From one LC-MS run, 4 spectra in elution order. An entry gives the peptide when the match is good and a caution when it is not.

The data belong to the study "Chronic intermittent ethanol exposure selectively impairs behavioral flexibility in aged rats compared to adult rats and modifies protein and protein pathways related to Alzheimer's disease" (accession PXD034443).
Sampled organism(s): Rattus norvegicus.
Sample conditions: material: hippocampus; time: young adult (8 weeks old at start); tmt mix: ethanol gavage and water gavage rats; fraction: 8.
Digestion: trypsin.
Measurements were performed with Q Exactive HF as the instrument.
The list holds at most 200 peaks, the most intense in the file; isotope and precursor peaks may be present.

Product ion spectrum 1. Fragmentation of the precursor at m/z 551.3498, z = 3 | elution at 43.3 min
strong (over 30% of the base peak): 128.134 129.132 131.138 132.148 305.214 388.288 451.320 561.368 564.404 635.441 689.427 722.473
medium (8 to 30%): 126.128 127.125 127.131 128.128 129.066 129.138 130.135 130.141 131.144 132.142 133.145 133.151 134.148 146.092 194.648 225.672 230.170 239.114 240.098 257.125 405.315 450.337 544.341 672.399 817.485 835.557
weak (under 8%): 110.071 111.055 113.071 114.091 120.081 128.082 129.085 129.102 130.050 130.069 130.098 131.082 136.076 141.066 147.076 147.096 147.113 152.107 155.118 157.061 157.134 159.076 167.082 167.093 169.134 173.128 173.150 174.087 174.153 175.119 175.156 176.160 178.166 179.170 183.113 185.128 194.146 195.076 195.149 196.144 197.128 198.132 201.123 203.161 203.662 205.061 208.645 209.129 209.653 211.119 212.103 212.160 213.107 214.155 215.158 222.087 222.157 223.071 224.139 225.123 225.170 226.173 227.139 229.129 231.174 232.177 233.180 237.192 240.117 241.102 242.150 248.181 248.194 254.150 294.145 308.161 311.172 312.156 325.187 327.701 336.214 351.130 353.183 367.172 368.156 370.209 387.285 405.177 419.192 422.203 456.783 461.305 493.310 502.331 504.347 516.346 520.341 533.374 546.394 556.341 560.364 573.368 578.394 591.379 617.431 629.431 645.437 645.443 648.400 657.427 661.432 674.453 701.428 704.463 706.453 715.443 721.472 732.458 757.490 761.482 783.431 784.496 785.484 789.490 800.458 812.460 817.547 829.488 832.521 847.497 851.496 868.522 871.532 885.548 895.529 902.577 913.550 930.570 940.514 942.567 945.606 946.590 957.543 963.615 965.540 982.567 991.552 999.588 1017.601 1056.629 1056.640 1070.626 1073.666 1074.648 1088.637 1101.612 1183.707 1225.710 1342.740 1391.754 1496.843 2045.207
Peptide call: K[+304.2071]QQQLSALK[+304.2071] (prob. 0.70); alternatively [+304.2071]-KQQQLSALK[+304.2071] (prob. 0.25)
These differ only in where the modification sits.
From protein: Myosin-10 (Myh10, Q9JLT0) | Neutral mass: 1651.028 Da
Fragment annotation for the leading candidate: 561.368 [b2] | 722.473 [y4] | 451.320 [y1] | 564.404 [y2] | 689.427 [b3] | 305.214 [intact tag] | 635.441 [y3] | 131.138 [tag reporter] | 132.148 [tag reporter] | 129.132 [tag reporter] | 128.134 [tag reporter] | 126.128 [tag reporter] | 127.131 [tag reporter] | 835.557 [y5] | 127.125 [tag reporter] | 130.141 [tag reporter] | 131.144 [tag reporter] | 130.135 [tag reporter] | 132.142 [tag reporter] | 817.485 [b4] | 129.138 [tag reporter] | 257.125 [QQ internal] | 544.341 [b2-NH3] | 134.148 [tag reporter] | 128.128 [tag reporter] | 672.399 [b3-NH3] | 133.145 [tag reporter] | 133.151 [tag reporter] | 405.315 [a1] | 930.570 [b5] | 800.458 [b4-NH3] | 704.463 [y4-H2O] | 214.155 [QL-CO internal] | 533.374 [a2] | 661.432 [a3] | 963.615 [y6] | 946.590 [y6-NH3] | 789.490 [a4] | 1070.626 [b7-H2O] | 242.150 [QL internal] | 999.588 [b6-H2O] | 131.082 [SA-CO internal] | 817.547 [y5-H2O] | 945.606 [y6-H2O] | 546.394 [y2-H2O] | 183.113 [LS-H2O internal] | 1073.666 [y7-H2O] | 201.123 [LS internal] | 159.076 [SA internal] | 456.783 [b5-H2O^2+] | 370.209 [QQL internal] | 336.214 [b3-H2O^2+] | 157.134 [AL-CO internal] | 913.550 [b5-NH3] | 173.128 [LS-CO internal] | 1017.601 [b6] | 617.431 [y3-H2O] | 141.066 [SA-H2O internal] | 902.577 [a5] | 229.129 [QQ-CO internal] | 1074.648 [y7-NH3] | 1183.707 [b8-H2O] | 215.158 [QL-CO internal isotope] | 185.128 [AL internal] | 1088.637 [b7]

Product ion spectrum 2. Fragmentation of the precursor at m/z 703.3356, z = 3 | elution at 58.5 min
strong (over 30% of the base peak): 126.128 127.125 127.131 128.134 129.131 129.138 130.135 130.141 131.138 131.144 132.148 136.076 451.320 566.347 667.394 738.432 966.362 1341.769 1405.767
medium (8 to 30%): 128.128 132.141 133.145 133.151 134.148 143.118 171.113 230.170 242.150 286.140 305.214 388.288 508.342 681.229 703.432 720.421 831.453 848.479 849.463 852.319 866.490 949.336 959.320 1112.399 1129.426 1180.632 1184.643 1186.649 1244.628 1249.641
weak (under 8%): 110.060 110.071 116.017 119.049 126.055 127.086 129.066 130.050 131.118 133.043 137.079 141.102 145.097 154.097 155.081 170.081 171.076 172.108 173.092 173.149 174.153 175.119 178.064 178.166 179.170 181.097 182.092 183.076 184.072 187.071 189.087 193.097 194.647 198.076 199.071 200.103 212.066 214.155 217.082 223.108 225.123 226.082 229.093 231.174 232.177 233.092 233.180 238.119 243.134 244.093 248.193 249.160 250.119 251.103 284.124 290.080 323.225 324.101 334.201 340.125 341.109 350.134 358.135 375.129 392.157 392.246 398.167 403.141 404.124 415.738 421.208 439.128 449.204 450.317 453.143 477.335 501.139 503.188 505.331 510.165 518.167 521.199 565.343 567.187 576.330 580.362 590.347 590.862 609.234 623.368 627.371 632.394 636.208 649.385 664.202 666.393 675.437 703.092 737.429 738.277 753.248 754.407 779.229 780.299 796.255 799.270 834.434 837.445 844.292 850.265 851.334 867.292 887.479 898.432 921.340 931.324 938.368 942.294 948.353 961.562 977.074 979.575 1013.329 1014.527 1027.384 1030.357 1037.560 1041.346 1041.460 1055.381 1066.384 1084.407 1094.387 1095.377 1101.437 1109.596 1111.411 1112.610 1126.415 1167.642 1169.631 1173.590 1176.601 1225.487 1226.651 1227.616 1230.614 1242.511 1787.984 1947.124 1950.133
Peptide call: VADYC[+57.0215]ENNYIQATDK[+304.2071] (prob. 0.99)
Modified residues: carbamidomethylation on C5 and a TMTpro tag on K15 | Molecular formula: C84[13C]7H139N21[15N]2O32S | Theoretical neutral mass: 2106.9853 Da | Precursor mass error: -0.1 ppm | Intensity explained: 71% | Bonds covered: 13 of 14 | From protein: Abl interactor 1 (Abi1, Q9QZM5) | Neutral mass: 2106.985 Da | Order not fixed by the main ion series: V1-A2
Fragment annotation: 136.076 [immonium Y] | 667.394 [y3] | 451.320 [y1] | 566.347 [y2] | 738.432 [y4] | 128.134 [tag reporter] | 126.128 [tag reporter] | 129.131 [tag reporter] | 131.138 [tag reporter] | 132.148 [tag reporter] | 966.362 [b8] | 127.125 [tag reporter] | 127.131 [tag reporter] | 130.141 [tag reporter] | 130.135 [tag reporter] | 131.144 [tag reporter] | 129.138 [tag reporter] | 128.128 [tag reporter] | 132.141 [tag reporter] | 1129.426 [b9] | 866.490 [y5] | 134.148 [tag reporter] | 133.145 [tag reporter] | 848.479 [y5-H2O] | 133.151 [tag reporter] | 949.336 [b8-NH3] | 286.140 [b3] | 849.463 [y5-NH3] | 143.118 [a2] | 720.421 [y4-H2O] | 171.113 [b2] | 305.214 [intact tag] | 1112.399 [b9-NH3] | 852.319 [b7] | 242.150 [IQ internal] | 421.208 [a4] | 738.277 [b6] | 518.167 [C[+57.0215]ENN internal] | 133.043 [immonium C(cam)] | 172.108 [QA-CO internal] | 392.157 [NNY internal] | 290.080 [C[+57.0215]E internal] | 609.234 [b5] | 155.081 [AT-H2O internal] | 200.103 [QA internal] | 649.385 [y3-H2O] | 961.562 [y6-H2O] | 404.124 [C[+57.0215]EN internal] | 979.575 [y6] | 145.097 [AT-CO internal] | 324.101 [YC[+57.0215] internal] | 449.204 [b4] | 229.093 [NN internal] | 439.128 [DYC[+57.0215] internal] | 173.092 [AT internal] | 217.082 [TD internal] | 199.071 [TD-H2O internal] | 137.079 [immonium Y isotope] | 510.165 [ADYC[+57.0215] internal] | 334.201 [y3^2+] | 521.199 [ENNY internal] | 938.368 [a8] | 1111.411 [b9-H2O] | 948.353 [b8-H2O] | 189.087 [TD-CO internal] | 1242.511 [b10] | 358.135 [ENN internal] | 1225.487 [b10-NH3] | 350.134 [ADY internal] | 567.187 [YC[+57.0215]EN internal] | 244.093 [EN internal] | 340.125 [ENN-H2O internal] | 453.143 [YC[+57.0215]E internal] | 1101.437 [a9] | 187.071 [AD internal] | 226.082 [EN-H2O internal] | 214.155 [IQ-CO internal]

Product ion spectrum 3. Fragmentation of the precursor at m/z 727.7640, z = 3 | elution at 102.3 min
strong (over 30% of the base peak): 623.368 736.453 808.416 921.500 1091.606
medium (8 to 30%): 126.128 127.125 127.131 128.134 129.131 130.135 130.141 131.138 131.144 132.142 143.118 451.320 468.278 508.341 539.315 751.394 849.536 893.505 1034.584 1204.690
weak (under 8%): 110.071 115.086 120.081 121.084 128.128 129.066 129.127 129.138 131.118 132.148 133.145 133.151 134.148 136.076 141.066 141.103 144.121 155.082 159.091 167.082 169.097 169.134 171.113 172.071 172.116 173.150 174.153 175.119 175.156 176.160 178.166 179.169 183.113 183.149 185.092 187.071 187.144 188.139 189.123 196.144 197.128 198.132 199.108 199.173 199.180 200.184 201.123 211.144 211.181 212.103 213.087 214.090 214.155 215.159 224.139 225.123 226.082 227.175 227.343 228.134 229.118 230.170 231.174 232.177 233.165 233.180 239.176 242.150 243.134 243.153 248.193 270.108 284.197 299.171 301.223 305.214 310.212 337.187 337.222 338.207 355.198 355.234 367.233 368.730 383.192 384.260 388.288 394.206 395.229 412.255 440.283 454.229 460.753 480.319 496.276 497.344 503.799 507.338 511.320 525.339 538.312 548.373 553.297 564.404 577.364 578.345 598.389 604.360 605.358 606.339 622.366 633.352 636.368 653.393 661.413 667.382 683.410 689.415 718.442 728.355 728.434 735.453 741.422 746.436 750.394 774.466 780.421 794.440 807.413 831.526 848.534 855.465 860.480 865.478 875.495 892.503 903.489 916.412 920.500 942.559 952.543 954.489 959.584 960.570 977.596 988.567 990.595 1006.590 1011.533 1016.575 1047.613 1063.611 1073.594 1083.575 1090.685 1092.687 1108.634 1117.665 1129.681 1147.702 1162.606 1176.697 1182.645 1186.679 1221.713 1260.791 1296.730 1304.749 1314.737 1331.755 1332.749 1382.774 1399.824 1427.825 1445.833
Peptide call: [+304.2071]-YAPDGIIGLQLIN[+0.9840]GK[+304.2071] (prob. 0.99)
Modified residues: a TMTpro tag on the N-terminus, deamidation on N13 and a TMTpro tag on K15 | Molecular formula: C88[13C]14H167N19[15N]4O28 | Theoretical neutral mass: 2180.2702 Da | Precursor mass error: -0.0 ppm | Intensity explained: 91% | Bonds covered: 14 of 14 | From protein: Glutamate receptor ionotropic, NMDA 1 (Grin1, P35439) | Neutral mass: 2180.270 Da | Order not fixed by the main ion series: none
Fragment annotation: 921.500 [b6] | 808.416 [b5] | 623.368 [y3] | 1091.606 [b8] | 736.453 [y4] | 1034.584 [b7] | 539.315 [b2] | 508.341 [y2] | 893.505 [a6] | 751.394 [b4] | 849.536 [y5] | 126.128 [tag reporter] | 128.134 [tag reporter] | 130.135 [tag reporter] | 130.141 [tag reporter] | 127.125 [tag reporter] | 131.138 [tag reporter] | 131.144 [tag reporter] | 451.320 [y1] | 127.131 [tag reporter] | 1204.690 [b9] | 468.278 [b1] | 129.131 [tag reporter] | 132.142 [tag reporter] | 143.118 [GI-CO internal] | 242.150 [LQ internal] | 132.148 [tag reporter] | 133.145 [tag reporter] | 171.113 [GI internal] | 903.489 [b6-H2O] | 299.171 [GLQ internal] | 134.148 [tag reporter] | 129.138 [tag reporter] | 128.128 [tag reporter] | 133.151 [tag reporter] | 412.255 [IGLQ internal] | 1445.833 [b11] | 977.596 [y6] | 270.108 [PDG internal] | 214.155 [LQ-CO internal] | 305.214 [intact tag] | 718.442 [y4-H2O] | 960.570 [y6-NH3] | 605.358 [y3-H2O] | 284.197 [GII internal] | 606.339 [y3-NH3] | 199.180 [II-CO internal] | 1332.749 [b10] | 1176.697 [a9] | 355.234 [LQL internal] | 1073.594 [b8-H2O] | 213.087 [PD internal] | 440.283 [a1] | 1147.702 [y8] | 511.320 [a2] | 1016.575 [b7-H2O] | 1006.590 [a7] | 780.421 [a5] | 1063.611 [a8] | 1427.825 [b11-H2O] | 368.730 [y4^2+] | 553.297 [PDGIIG internal] | 227.175 [II internal] | 636.368 [b3] | 383.192 [PDGI internal] | 1314.737 [b10-H2O] | 243.153 [LQ internal isotope] | 136.076 [immonium Y] | 172.116 [GI internal isotope] | 144.121 [GI-CO internal isotope] | 496.276 [PDGII internal] | 229.118 [IN[+0.9840] internal] | 200.184 [II-CO internal isotope] | 215.159 [LQ-CO internal isotope] | 1304.749 [a10] | 185.092 [PD-CO internal] | 201.123 [IN[+0.9840]-CO internal] | 169.097 [AP internal] | 141.103 [AP-CO internal] | 1186.679 [b9-H2O] | 1260.791 [y9] | 129.127 [tag reporter] | 1090.685 [y7] | 214.090 [PD internal isotope]

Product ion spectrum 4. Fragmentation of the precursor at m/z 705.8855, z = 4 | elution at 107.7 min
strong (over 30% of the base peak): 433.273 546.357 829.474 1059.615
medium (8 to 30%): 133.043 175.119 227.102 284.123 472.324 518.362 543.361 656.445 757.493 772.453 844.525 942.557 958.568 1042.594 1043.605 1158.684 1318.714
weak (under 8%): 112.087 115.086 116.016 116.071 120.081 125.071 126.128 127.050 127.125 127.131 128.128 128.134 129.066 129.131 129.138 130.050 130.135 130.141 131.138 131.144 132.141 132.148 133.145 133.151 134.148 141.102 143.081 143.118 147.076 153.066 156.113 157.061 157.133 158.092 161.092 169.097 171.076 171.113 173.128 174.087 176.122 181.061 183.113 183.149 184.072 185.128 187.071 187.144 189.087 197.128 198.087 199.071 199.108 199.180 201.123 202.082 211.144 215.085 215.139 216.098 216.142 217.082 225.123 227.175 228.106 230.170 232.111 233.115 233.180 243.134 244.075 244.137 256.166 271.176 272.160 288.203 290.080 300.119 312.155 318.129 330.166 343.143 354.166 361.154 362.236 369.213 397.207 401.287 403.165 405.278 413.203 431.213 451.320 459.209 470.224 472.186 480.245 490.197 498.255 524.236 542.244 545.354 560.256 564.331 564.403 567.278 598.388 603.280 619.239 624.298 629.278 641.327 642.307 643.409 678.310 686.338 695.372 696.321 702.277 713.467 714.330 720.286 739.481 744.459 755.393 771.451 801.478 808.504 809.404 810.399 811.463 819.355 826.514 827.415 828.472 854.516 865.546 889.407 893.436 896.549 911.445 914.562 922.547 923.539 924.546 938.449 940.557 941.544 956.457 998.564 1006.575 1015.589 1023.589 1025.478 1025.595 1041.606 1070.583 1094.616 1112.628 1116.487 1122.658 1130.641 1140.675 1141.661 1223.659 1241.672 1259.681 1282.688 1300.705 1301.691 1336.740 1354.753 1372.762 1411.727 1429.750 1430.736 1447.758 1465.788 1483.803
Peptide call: [+304.2071]-GALPEGITSELEC[+57.0215]VTNSTLAAIIR picked at isotope +1 (prob. 0.99)
Modified residues: a TMTpro tag on the N-terminus and carbamidomethylation on C13 | Molecular formula: C115[13C]7H208N30[15N]2O41S | Theoretical neutral mass: 2818.5071 Da | Intensity explained: 88% | Bonds covered: 22 of 23 | From protein: Wiskott-Aldrich syndrome protein family member (Wasf3, M0R7F3) | Neutral mass: 2819.513 Da (M+1 peak) | Order not fixed by the main ion series: T8-S9
Fragment annotation: 546.357 [b3] | 829.474 [b6] | 433.273 [b2] | 1059.615 [y10] | 543.361 [y5] | 958.568 [y9] | 844.525 [y8] | 656.445 [y6] | 772.453 [b5] | 757.493 [y7] | 284.123 [PEG internal] | 942.557 [b7] | 175.119 [y1] | 227.102 [PE internal] | 472.324 [y4] | 518.362 [a3] | 1042.594 [y10-NH3] | 1318.714 [y12] | 133.043 [immonium C(cam)] | 1158.684 [y11] | 1043.605 [y10-NH3 isotope] | 171.076 [TS-H2O internal] | 300.119 [TSE-H2O internal] | 217.082 [SE internal] | 362.236 [b1] | 405.278 [a2] | 215.139 [IT internal] | 401.287 [y3] | 199.108 [PE-CO internal] | 143.118 [GI-CO internal] | 288.203 [y2] | 243.134 [EL internal] | 1447.758 [y13] | 271.176 [y2-NH3] | 914.562 [a7] | 131.138 [tag reporter] | 643.409 [b4] | 189.087 [TS internal] | 132.148 [tag reporter] | 127.125 [tag reporter] | 318.129 [TSE internal] | 290.080 [EC[+57.0215] internal] | 129.131 [tag reporter] | 127.131 [tag reporter] | 312.155 [SEL-H2O internal] | 130.141 [tag reporter] | 126.128 [tag reporter] | 131.144 [tag reporter] | 130.135 [tag reporter] | 128.134 [tag reporter] | 403.165 [LEC[+57.0215] internal] | 199.071 [SE-H2O internal] | 256.166 [LAA internal] | 132.141 [tag reporter] | 133.151 [tag reporter] | 941.544 [y9-NH3] | 133.145 [tag reporter] | 1241.672 [b10-H2O] | 272.160 [GIT internal] | 1112.628 [b9-H2O] | 1301.691 [y12-NH3] | 330.166 [SEL internal] | 744.459 [a5] | 134.148 [tag reporter] | 343.143 [C[+57.0215]VT-H2O internal] | 1141.661 [y11-NH3] | 397.207 [LPEG internal] | 197.128 [IT-H2O internal] | 361.154 [C[+57.0215]VT internal] | 1041.606 [y10-H2O] | 216.098 [TN internal] | 431.213 [ITSE internal] | 129.138 [tag reporter] | 1025.595 [b8-H2O] | 128.128 [tag reporter] | 498.255 [PEGIT internal] | 187.144 [IT-CO internal] | 161.092 [TS-CO internal] | 826.514 [y8-H2O] | 185.128 [AL internal] | 1259.681 [b10] | 225.123 [EL-H2O internal] | 459.209 [SELE internal] | 1430.736 [y13-NH3] | 143.081 [AA internal] | 940.557 [y9-H2O] | 811.463 [b6-H2O] | 201.123 [VT internal] | 157.133 [AL-CO internal] | 158.092 [y1-NH3] | 171.113 [GI internal] | 739.481 [y7-H2O] | 202.082 [NS internal] | 924.546 [b7-H2O] | 228.106 [PE internal isotope] | 490.197 [EC[+57.0215]VT internal] | 199.180 [II-CO internal] | 115.086 [AA-CO internal] | 801.478 [a6] | 211.144 [LP internal] | 1140.675 [y11-H2O] | 1354.753 [b11-H2O] | 1300.705 [y12-H2O] | 173.128 [VT-CO internal] | 183.113 [VT-H2O internal] | 227.175 [II internal] | 1372.762 [b11] | 1429.750 [y13-H2O] | 176.122 [y1 isotope] | 187.071 [EG internal] | 112.087 [immonium R-NH3] | 1483.803 [b12-H2O] | 216.142 [IT internal isotope] | 184.072 [NS-H2O internal] | 174.087 [NS-CO internal] | 183.149 [LP-CO internal] | 244.137 [EL internal isotope] | 198.087 [TN-H2O internal] | 1130.641 [b9]